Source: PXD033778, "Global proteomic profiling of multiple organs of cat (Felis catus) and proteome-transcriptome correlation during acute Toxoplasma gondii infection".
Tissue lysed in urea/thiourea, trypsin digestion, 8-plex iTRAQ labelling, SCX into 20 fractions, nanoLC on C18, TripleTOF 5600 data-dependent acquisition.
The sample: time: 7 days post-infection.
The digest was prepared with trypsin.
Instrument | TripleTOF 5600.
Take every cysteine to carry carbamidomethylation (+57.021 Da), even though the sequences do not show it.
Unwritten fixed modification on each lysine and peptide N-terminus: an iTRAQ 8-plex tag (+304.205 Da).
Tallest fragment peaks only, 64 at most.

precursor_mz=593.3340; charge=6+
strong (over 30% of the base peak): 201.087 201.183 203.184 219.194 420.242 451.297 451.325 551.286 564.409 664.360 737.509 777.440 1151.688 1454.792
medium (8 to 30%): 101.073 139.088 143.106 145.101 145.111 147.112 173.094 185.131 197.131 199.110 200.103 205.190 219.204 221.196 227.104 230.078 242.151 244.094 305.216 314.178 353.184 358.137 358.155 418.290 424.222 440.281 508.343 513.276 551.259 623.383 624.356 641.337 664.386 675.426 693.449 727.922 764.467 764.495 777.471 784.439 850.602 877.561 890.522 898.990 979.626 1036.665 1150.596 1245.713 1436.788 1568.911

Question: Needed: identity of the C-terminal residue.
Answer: Residue: lysine (K).

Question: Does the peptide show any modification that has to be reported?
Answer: No reportable modification.

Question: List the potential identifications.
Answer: KLEGDSTDLNDQIAELQAQIAELK (very strong, 99%)

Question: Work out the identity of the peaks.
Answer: imm(Q) at 101.073, cleaved tag at 305.216, internal NDQ at 358.137, y1 at 451.325, y2 at 564.409, y3-H2O at 675.426, y3 at 693.449, b1 at 737.509, y4 at 764.495, b9++ at 784.439, b2 at 850.602, y5 at 877.561, b11++ at 898.990, b3 at 979.626, b4 at 1036.665, y18-NH3++ at 1150.596, b5 at 1151.688, b8-H2O at 1436.788, b8 at 1454.792

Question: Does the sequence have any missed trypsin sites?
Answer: 1 left uncut: after K1.